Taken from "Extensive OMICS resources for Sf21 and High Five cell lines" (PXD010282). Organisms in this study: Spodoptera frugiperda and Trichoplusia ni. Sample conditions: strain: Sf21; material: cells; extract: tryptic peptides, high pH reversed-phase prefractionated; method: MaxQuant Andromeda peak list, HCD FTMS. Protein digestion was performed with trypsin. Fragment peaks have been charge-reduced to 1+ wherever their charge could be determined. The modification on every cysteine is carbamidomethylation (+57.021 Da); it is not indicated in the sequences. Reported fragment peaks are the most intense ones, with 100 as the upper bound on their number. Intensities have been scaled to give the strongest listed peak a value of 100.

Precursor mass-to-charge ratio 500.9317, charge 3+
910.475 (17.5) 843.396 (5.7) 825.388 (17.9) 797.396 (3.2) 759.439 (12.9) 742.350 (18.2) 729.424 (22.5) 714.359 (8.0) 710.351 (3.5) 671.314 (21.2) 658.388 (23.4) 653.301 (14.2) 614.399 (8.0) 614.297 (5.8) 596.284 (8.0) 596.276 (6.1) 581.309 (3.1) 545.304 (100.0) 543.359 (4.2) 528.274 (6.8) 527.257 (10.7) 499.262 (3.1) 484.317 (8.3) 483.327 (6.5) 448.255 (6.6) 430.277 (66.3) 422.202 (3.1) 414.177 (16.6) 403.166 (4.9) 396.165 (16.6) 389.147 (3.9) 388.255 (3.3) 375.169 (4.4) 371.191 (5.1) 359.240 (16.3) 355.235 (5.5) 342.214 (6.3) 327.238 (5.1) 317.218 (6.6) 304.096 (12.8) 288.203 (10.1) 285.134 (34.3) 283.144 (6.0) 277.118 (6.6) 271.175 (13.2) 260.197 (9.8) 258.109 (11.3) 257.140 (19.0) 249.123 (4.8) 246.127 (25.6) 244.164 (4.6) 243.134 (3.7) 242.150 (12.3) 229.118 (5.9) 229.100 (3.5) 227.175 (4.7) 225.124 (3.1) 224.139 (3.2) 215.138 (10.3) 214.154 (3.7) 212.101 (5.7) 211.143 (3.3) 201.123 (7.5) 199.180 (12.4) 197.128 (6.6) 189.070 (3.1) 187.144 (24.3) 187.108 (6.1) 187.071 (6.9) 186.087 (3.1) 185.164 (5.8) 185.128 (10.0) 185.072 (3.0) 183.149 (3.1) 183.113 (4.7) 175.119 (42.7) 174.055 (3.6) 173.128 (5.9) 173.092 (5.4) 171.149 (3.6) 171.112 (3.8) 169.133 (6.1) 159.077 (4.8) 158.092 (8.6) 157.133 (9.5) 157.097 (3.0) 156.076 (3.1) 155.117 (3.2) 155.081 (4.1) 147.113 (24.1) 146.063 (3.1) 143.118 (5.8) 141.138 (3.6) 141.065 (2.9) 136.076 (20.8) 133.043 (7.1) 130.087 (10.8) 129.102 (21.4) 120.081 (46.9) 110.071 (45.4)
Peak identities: y1 (175.119), y2 (288.203), y3 (359.240), y4 (430.277), y5 (545.304), y6 (658.388), y7 (759.439), b2 (285.134), b3 (414.177), b4 (527.257), b5 (614.297), b6 (671.314), b7 (742.350), b8 (843.396), b8^2+ (422.202), y1-NH3 (158.092), y2-NH3 (271.175), y3-NH3 (342.214), y5-NH3 (528.274), b3-H2O (396.165), b5-H2O (596.284), b6-H2O (653.301), b8-H2O (825.388), a2 (257.140), a4 (499.262), a7 (714.359), internal-AT-H2O (155.081), internal-AL-CO (157.133), internal-DA-CO (159.077), internal-AT (173.092), internal-LS-CO (173.128), internal-LS-H2O (183.113), internal-AL (185.128), internal-DA (187.071), internal-TL-CO (187.144), internal-TL-H2O (197.128), internal-LS (201.123), internal-TL (215.138), internal-EL-H2O (225.124), internal-LD (229.118), internal-EL (243.134), internal-FE-CO (249.123), internal-DAA (258.109), internal-FE (277.118), internal-LDAA (371.191), immonium H (110.071), immonium F (120.081)
Match: HFELSGATLDAALR (confidence 99%)
PTMs: none
Elemental formula: C66H105N19O21
Share of listed intensity explained: 66%
Cleavages seen: 12 of 13
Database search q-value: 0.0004